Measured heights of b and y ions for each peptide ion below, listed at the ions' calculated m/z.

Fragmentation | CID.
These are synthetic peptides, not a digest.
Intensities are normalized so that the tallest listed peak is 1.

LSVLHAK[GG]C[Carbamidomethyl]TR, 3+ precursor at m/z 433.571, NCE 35
pic 201.123 / 0.09 <b2>
pic 375.190 / 0.06 <y5²⁺>
pic 443.719 / 0.09 <y6²⁺>
pic 500.261 / 0.20 <y7²⁺>
pic 549.795 / 0.71 <y8²⁺>
pic 550.335 / 0.42 <b5>
pic 593.311 / 1.00 <y9²⁺>
pic 749.372 / 0.01 <y5>

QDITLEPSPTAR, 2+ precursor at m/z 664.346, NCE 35
pic 244.093 / 0.03 <b2>
pic 357.177 / 0.08 <b3>
pic 444.257 / 0.05 <y4>
pic 458.225 / 0.05 <b4>
pic 486.261 / 0.01 <y9²⁺>
pic 531.289 / 0.02 <y5>
pic 571.309 / 0.09 <b5>
pic 628.341 / 1.00 <y6>
pic 700.351 / 0.26 <b6>
pic 757.384 / 0.48 <y7>
pic 870.468 / 0.14 <y8>
pic 884.436 / 0.02 <b8>
pic 971.516 / 0.20 <y9>
pic 1084.600 / 0.05 <y10>

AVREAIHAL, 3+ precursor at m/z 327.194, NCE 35
pic 132.102 / 0.03 <y1>
pic 171.113 / 0.10 <b2>
pic 203.139 / 0.04 <y2>
pic 227.145 / 0.01 <y4²⁺>
pic 228.632 / 0.04 <b4²⁺>
pic 262.663 / 0.03 <y5²⁺>
pic 264.150 / 0.05 <b5²⁺>
pic 320.692 / 0.21 <b6²⁺>
pic 340.198 / 0.05 <y3>
pic 389.222 / 0.14 <b7²⁺>
pic 405.235 / 1.00 <y7²⁺>
pic 424.741 / 0.17 <b8²⁺>
pic 453.282 / 0.14 <y4>
pic 454.769 / 0.48 <y8²⁺>
pic 456.257 / 0.07 <b4>
pic 524.319 / 0.04 <y5>
pic 527.294 / 0.01 <b5>

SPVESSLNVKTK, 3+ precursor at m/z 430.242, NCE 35
pic 147.113 / 0.02 <y1>
pic 185.092 / 0.09 <b2>
pic 238.166 / 0.02 <y4²⁺>
pic 284.160 / 0.04 <b3>
pic 295.187 / 0.06 <y5²⁺>
pic 351.729 / 0.02 <y6²⁺>
pic 376.255 / 0.12 <y3>
pic 395.245 / 0.05 <y7²⁺>
pic 413.203 / 0.06 <b4>
pic 438.761 / 0.11 <y8²⁺>
pic 475.324 / 0.09 <y4>
pic 500.235 / 0.02 <b5>
pic 503.282 / 0.21 <y9²⁺>
pic 521.282 / 1.00 <b10²⁺>
pic 552.817 / 0.71 <y10²⁺>
pic 571.806 / 0.07 <b11²⁺>
pic 587.267 / 0.09 <b6>
pic 589.367 / 0.10 <y5>
pic 601.343 / 0.16 <y11²⁺>
pic 700.351 / 0.01 <b7>
pic 814.394 / 0.03 <b8>
pic 876.515 / 0.02 <y8>

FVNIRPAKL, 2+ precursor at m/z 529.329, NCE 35
pic 214.647 / 0.01 <y4²⁺>
pic 247.144 / 0.29 <b2>
pic 260.197 / 0.07 <y2>
pic 315.690 / 0.01 <b5²⁺>
pic 361.187 / 0.21 <b3>
pic 399.735 / 0.02 <b7²⁺>
pic 406.261 / 0.39 <y7²⁺>
pic 428.287 / 0.25 <y4>
pic 455.795 / 0.34 <y8²⁺>
pic 463.782 / 0.27 <b8²⁺>
pic 474.271 / 0.06 <b4>
pic 584.388 / 0.26 <y5>
pic 630.372 / 0.40 <b5>
pic 697.472 / 0.19 <y6>
pic 727.425 / 0.01 <b6>
pic 798.462 / 0.16 <b7>
pic 811.515 / 1.00 <y7>
pic 910.583 / 0.02 <y8>
pic 926.557 / 0.04 <b8>

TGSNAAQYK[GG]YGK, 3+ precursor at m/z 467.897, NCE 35
pic 147.113 / 0.02 <y1>
pic 159.076 / 0.09 <b2>
pic 204.134 / 0.11 <y2>
pic 246.108 / 0.03 <b3>
pic 305.171 / 0.06 <y4²⁺>
pic 360.151 / 0.02 <b4>
pic 367.198 / 0.72 <y3>
pic 386.703 / 0.37 <y5²⁺>
pic 431.188 / 0.22 <b5>
pic 450.732 / 0.22 <y6²⁺>
pic 486.251 / 0.16 <y7²⁺>
pic 502.226 / 0.11 <b6>
pic 518.246 / 0.07 <b9²⁺>
pic 521.769 / 0.11 <y8²⁺>
pic 578.791 / 0.17 <y9²⁺>
pic 599.778 / 0.04 <b10²⁺>
pic 609.336 / 0.37 <y4>
pic 622.307 / 1.00 <y10²⁺>
pic 628.289 / 0.04 <b11²⁺>
pic 630.284 / 0.12 <b7>
pic 650.818 / 0.34 <y11²⁺>
pic 772.399 / 0.49 <y5>
pic 793.348 / 0.04 <b8>
pic 900.457 / 0.13 <y6>
pic 971.495 / 0.02 <y7>

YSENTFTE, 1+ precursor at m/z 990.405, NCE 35
pic 380.145 / 0.03 <b3>
pic 396.177 / 0.08 <y3>
pic 494.188 / 0.13 <b4>
pic 497.224 / 0.03 <y4>
pic 595.236 / 0.35 <b5>
pic 611.267 / 0.11 <y5>
pic 740.310 / 0.13 <y6>
pic 742.304 / 1.00 <b6>
pic 827.342 / 0.10 <y7>
pic 843.352 / 0.76 <b7>

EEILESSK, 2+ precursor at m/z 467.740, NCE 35
pic 234.145 / 0.05 <y2>
pic 259.092 / 0.03 <b2>
pic 321.177 / 0.85 <y3>
pic 338.697 / 0.16 <y6²⁺>
pic 372.177 / 0.02 <b3>
pic 450.219 / 1.00 <y4>
pic 563.304 / 0.55 <y5>
pic 676.388 / 0.15 <y6>

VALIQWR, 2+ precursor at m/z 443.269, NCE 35
pic 171.113 / 0.32 <b2>
pic 175.119 / 0.03 <y1>
pic 284.197 / 0.29 <b3>
pic 358.216 / 0.50 <y5²⁺>
pic 361.198 / 0.23 <y2>
pic 393.735 / 0.03 <y6²⁺>
pic 397.281 / 0.21 <b4>
pic 489.257 / 0.73 <y3>
pic 525.340 / 0.10 <b5>
pic 602.341 / 0.60 <y4>
pic 711.419 / 0.03 <b6>
pic 715.425 / 1.00 <y5>
pic 786.462 / 0.12 <y6>

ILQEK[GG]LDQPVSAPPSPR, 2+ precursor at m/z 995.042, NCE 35
pic 456.257 / 0.04 <y4>
pic 484.277 / 0.02 <b4>
pic 553.309 / 1.00 <y5>
pic 624.346 / 0.13 <y6>
pic 711.378 / 0.23 <y7>
pic 726.414 / 0.07 <b5>
pic 753.407 / 0.02 <y13²⁺>
pic 810.447 / 0.02 <y8>
pic 817.928 / 0.02 <y14²⁺>
pic 839.499 / 0.11 <b6>
pic 881.958 / 0.04 <y15²⁺>
pic 907.500 / 0.48 <y9>
pic 938.500 / 0.09 <y16²⁺>
pic 954.525 / 0.21 <b7>
pic 1035.558 / 0.22 <y10>
pic 1082.584 / 0.20 <b8>
pic 1150.585 / 0.18 <y11>
pic 1263.669 / 0.13 <y12>
pic 1278.705 / 0.09 <b10>
pic 1365.737 / 0.06 <b11>
pic 1436.774 / 0.48 <b12>
pic 1505.807 / 0.04 <y13>
pic 1533.827 / 0.02 <b13>
pic 1634.850 / 0.02 <y14>
pic 1717.912 / 0.03 <b15>

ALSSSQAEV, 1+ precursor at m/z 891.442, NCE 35
pic 272.160 / 0.02 <b3>
pic 318.166 / 0.01 <y3>
pic 446.225 / 0.09 <y4>
pic 533.257 / 0.10 <y5>
pic 574.283 / 0.26 <b6>
pic 620.289 / 0.05 <y6>
pic 645.320 / 0.58 <b7>
pic 707.321 / 0.23 <y7>
pic 774.363 / 1.00 <b8>
pic 820.405 / 0.02 <y8>

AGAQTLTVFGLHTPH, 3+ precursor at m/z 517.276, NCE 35
pic 156.077 / 0.02 <y1>
pic 200.103 / 0.19 <b3>
pic 246.122 / 0.02 <y4²⁺>
pic 253.130 / 0.02 <y2>
pic 328.162 / 0.11 <b4>
pic 331.174 / 0.04 <y6²⁺>
pic 354.177 / 0.03 <y3>
pic 404.709 / 0.15 <y7²⁺>
pic 429.209 / 0.04 <b5>
pic 454.243 / 0.12 <y8²⁺>
pic 491.236 / 0.05 <y4>
pic 504.767 / 0.27 <y9²⁺>
pic 542.293 / 0.03 <b6>
pic 561.309 / 0.40 <y10²⁺>
pic 598.825 / 0.01 <b12²⁺>
pic 604.320 / 0.02 <y5>
pic 611.833 / 1.00 <y11²⁺>
pic 643.341 / 0.02 <b7>
pic 649.349 / 0.01 <b13²⁺>
pic 661.342 / 0.05 <y6>
pic 675.862 / 0.38 <y12²⁺>
pic 711.380 / 0.39 <y13²⁺>
pic 739.891 / 0.38 <y14²⁺>
pic 742.409 / 0.02 <b8>
pic 808.410 / 0.05 <y7>
pic 1008.526 / 0.01 <y9>

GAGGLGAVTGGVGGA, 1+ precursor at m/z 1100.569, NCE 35
pic 484.251 / 0.02 <b7>
pic 518.257 / 0.20 <y7>
pic 583.320 / 0.12 <b8>
pic 617.325 / 0.14 <y8>
pic 684.367 / 0.17 <b9>
pic 688.362 / 0.05 <y9>
pic 741.389 / 0.11 <b10>
pic 745.384 / 0.17 <y10>
pic 798.410 / 0.20 <b11>
pic 858.468 / 0.06 <y11>
pic 897.479 / 1.00 <b12>
pic 915.489 / 0.08 <y12>
pic 954.500 / 0.35 <b13>
pic 972.511 / 0.37 <y13>
pic 1011.522 / 0.31 <b14>